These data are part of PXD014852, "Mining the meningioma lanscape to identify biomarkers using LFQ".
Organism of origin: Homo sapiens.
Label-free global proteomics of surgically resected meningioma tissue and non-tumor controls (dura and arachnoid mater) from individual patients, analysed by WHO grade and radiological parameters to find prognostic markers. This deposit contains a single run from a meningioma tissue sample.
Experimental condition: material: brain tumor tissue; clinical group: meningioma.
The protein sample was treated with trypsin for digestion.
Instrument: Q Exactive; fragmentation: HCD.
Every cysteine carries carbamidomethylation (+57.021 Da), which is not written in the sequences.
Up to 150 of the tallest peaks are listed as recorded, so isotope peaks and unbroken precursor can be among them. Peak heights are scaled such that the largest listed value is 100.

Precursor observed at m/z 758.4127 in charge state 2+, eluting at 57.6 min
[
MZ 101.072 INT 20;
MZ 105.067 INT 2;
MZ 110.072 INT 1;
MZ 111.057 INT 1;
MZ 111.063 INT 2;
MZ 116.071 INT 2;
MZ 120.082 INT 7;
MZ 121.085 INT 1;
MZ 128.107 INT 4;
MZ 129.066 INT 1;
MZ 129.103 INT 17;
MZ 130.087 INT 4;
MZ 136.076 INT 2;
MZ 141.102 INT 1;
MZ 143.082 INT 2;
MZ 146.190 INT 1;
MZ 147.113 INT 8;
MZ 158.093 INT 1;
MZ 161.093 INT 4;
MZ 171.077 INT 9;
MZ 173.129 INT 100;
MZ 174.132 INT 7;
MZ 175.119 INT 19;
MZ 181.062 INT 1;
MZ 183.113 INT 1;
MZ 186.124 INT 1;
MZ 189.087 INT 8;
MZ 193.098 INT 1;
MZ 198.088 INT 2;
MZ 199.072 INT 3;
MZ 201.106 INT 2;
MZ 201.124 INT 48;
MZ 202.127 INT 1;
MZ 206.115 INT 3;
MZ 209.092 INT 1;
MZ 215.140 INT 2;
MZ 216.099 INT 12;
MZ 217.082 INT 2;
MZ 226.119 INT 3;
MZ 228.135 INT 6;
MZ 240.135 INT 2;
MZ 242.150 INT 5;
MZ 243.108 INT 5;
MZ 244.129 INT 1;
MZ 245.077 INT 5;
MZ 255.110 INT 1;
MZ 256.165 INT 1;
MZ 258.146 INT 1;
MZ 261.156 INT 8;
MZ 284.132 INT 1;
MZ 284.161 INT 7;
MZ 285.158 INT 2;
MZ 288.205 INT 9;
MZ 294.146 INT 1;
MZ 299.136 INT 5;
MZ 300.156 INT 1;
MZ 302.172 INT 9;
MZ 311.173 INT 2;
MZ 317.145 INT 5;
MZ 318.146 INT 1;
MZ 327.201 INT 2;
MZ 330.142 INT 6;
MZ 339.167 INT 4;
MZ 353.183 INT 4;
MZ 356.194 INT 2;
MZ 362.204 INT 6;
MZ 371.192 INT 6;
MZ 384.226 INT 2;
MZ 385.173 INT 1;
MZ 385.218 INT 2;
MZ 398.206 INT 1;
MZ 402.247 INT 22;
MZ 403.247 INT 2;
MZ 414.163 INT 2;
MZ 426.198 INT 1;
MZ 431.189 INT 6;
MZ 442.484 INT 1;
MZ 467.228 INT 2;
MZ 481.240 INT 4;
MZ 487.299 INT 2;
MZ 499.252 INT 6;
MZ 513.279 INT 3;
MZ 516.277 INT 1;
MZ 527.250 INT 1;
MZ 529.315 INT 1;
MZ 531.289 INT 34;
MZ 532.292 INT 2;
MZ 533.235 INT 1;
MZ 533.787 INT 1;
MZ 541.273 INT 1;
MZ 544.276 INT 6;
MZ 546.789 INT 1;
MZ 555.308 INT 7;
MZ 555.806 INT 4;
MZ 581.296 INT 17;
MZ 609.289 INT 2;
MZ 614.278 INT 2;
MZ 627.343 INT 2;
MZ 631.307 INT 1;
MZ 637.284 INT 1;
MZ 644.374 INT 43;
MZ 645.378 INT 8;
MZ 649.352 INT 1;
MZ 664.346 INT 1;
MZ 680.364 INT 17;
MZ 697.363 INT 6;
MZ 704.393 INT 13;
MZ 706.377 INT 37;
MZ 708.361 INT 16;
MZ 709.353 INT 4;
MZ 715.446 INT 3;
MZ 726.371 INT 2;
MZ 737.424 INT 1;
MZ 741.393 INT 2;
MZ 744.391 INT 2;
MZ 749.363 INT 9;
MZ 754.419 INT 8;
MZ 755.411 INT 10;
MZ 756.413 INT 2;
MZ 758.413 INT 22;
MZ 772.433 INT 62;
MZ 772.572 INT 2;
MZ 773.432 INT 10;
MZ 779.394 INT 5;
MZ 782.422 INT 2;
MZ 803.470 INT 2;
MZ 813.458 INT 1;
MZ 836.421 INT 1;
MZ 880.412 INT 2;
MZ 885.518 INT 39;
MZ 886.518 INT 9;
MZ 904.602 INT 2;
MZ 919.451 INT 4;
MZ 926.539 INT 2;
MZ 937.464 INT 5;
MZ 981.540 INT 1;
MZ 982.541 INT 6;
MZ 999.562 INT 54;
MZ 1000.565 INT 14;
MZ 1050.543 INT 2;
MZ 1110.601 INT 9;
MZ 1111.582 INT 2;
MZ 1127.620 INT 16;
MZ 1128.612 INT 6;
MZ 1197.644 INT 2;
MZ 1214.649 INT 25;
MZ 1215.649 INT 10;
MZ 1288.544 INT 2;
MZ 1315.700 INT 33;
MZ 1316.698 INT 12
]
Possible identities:
1. TVTSQNLQLENLR: 99%
Modifications: none | Precursor mass error: +3.7 ppm | Explained intensity: 71% | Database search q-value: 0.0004 | From protein: HLA class II histocompatibility antigen gamma chain (CD74, P04233) | Protein's organism: Homo sapiens | Specificity: one end was not made by the enzyme
Identified fragments: imm(Q) at 101.072 | y(1)-17 at 158.093 | internal TS-28 at 161.093 | internal TS-18 at 171.077 | a(2) at 173.129 | a(2) M+1 at 174.132 | y(1) at 175.119 | b(2)-18 at 183.113 | internal TS at 189.087 | internal SQ-18 at 198.088 | b(2) at 201.124 | b(2) M+1 at 202.127 | internal SQ at 216.099 | internal NL at 228.135 | internal LQ at 242.150 | internal QN at 243.108 | b(3)-18 at 284.161 | y(2) at 288.205 | internal TSQ-18 at 299.136 | b(3) at 302.172 | internal TSQ at 317.145 | internal TSQ M+1 at 318.146 | internal SQN at 330.142 | internal QNL at 356.194 | b(4)-18 at 371.192 | y(3)-17 at 385.218 | y(3) at 402.247 | y(3) M+1 at 403.247 | internal TSQN at 431.189 | b(5)-18 at 499.252 | y(4)-18 at 513.279 | y(4) at 531.289 | y(4) M+1 at 532.292 | y(9)-18(2+) at 555.308 | y(9)-18(2+) M+1 at 555.806 | b(6)-17 at 614.278 | y(5)-17 at 627.343 | b(6) at 631.307 | y(5) at 644.374 | y(5) M+1 at 645.378 | y(11)-18(2+) at 649.352 | b(7) at 744.391 | y(6)-18 at 754.419 | y(6)-17 at 755.411 | y(6)-17 M+1 at 756.413 | prec(2+) at 758.413 | y(6) at 772.433 | y(6) M+1 at 773.432 | y(7) at 885.518 | y(7) M+1 at 886.518 | y(8)-17 at 982.541 | y(8) at 999.562 | y(8) M+1 at 1000.565 | y(9)-17 at 1110.601 | y(9) at 1127.620 | y(10) at 1214.649 | y(10) M+1 at 1215.649 | y(11) at 1315.700 | y(11) M+1 at 1316.698